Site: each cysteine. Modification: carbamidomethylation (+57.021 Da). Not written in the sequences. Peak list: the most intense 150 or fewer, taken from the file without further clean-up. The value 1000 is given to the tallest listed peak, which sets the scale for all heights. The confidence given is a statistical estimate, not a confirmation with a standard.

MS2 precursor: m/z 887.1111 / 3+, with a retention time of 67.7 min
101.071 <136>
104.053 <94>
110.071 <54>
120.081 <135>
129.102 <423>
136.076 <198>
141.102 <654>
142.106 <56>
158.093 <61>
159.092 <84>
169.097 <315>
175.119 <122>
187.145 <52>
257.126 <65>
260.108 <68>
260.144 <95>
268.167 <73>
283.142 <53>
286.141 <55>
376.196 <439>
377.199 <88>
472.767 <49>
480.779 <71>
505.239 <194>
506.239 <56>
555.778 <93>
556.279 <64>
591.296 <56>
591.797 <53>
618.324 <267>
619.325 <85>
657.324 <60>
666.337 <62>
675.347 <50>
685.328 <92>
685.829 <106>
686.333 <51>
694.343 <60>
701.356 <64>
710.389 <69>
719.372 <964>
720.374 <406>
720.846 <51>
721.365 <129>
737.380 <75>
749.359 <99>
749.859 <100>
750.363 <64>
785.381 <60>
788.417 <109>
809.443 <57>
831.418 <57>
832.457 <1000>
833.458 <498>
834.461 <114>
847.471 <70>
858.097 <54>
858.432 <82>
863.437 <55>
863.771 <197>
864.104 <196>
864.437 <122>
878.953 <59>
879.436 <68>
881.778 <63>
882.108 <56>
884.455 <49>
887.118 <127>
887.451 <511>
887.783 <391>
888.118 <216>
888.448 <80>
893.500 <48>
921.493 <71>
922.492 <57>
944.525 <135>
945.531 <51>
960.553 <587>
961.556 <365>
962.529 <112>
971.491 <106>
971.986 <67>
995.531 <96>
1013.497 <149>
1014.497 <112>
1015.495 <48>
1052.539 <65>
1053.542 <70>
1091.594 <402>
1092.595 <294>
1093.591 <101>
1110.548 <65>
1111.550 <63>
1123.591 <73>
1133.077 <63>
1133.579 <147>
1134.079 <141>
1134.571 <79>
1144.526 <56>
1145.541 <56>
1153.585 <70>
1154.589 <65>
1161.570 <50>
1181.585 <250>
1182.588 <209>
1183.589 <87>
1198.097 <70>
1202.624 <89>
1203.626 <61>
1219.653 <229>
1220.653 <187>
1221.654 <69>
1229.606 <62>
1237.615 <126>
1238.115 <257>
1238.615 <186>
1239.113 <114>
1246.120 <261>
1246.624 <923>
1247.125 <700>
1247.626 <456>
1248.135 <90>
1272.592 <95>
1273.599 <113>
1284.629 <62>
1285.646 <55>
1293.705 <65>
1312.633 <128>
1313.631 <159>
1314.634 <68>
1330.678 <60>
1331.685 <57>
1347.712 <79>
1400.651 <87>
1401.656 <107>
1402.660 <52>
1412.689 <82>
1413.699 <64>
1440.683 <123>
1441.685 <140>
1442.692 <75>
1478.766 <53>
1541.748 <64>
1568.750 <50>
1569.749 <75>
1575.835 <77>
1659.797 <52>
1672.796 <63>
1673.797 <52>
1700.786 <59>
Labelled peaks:
101.071 immonium Q
104.053 immonium M
141.102 a2
142.106 a2 13C
158.093 y1-NH3
159.092 immonium W
169.097 b2
175.119 y1
257.126 internal-QQ
260.108 internal-MQ
260.144 internal-MK
376.196 y4
377.199 y4 13C
480.779 y9++
505.239 y5
506.239 y5 13C
591.296 b10++
591.797 b10++ 13C
618.324 y6
619.325 y6 13C
666.337 internal-PPEWR
701.356 y7-H2O
719.372 y7
720.374 y7 13C
720.846 b12++
737.380 b6
832.457 y8
833.458 y8 13C
834.461 y8 13C2
863.437 y22+++
887.118 parent+++
893.500 a8
921.493 b8
922.492 b8 13C
960.553 y9
961.556 y9 13C
1052.539 b9
1053.542 b9 13C
1091.594 y10
1092.595 y10 13C
1093.591 y10 13C2
1133.077 y19++
1133.579 y19++ 13C
1134.079 y19++ 13C2
1134.571 y19++ 13C3
1153.585 a10
1154.589 a10 13C
1181.585 b10
1182.588 b10 13C
1183.589 b10 13C2
1202.624 y11-NH3
1203.626 y11-NH3 13C
1219.653 y11
1220.653 y11 13C
1221.654 y11 13C2
1237.615 y21-NH3++
1238.115 y21-NH3++ 13C
1238.615 y21-NH3++ 13C2
1239.113 y21-NH3++ 13C3
1246.120 y21++
1284.629 a11
1312.633 b11
1313.631 b11 13C
1314.634 b11 13C2
1330.678 y12-NH3
1331.685 y12-NH3 13C
1347.712 y12
1412.689 a12
1413.699 a12 13C
1440.683 b12
1441.685 b12 13C
1442.692 b12 13C2
1478.766 y13
1568.750 b13
1569.749 b13 13C
Call: APPEWRALMEMQQMKITLEGSGR 0.99
PTMs: none
Chemical formula: C114H187N33O34S3
Theoretical neutral mass: 2658.3080 Da
Precursor error: +1.3 ppm
Cleavages seen: 17 of 22
From protein: Fibrinogen alpha chain (FGA, A0A6J2DLB9)
Residues: 244-266
Species: Zalophus californianus
Order taken from the database: P3-E4, W5-R6, A7-L8, G20-G22

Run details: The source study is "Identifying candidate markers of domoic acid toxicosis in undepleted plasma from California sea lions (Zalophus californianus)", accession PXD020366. The sample under study is from Zalophus californianus. Plasma diluted, reduced (DTT), alkylated (chloroacetamide), LysC/trypsin digested, C18 spin-column cleanup; nanoLC C18 65 min gradient on Orbitrap Fusion Lumos, positive mode, data-dependent HCD, high-resolution MS1 and MS2, label-free MS1 quantification. The sample: material: plasma, undepleted. The protease here was trypsin. The instrument in this experiment was Orbitrap Fusion Lumos.